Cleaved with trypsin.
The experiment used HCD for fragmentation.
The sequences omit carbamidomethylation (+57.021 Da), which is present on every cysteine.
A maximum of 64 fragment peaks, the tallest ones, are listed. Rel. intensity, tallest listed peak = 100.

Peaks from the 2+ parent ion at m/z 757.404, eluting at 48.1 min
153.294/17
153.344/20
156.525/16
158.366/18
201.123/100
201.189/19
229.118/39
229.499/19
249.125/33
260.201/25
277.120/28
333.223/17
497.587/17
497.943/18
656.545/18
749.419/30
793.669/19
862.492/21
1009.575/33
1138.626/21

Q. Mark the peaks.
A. {"y2+ +LK": 260.201, "y6+": 749.419, "y7+ +L": 862.492, "y8+ +F": 1009.575, "y9+ +E": 1138.626, "b2+ +DI": 229.118, "a2+": 201.123, "internal-FE-CO": 249.125, "internal-FE": 277.120}

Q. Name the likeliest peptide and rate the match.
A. DIFEFLNLFDLK
Conf.: 99%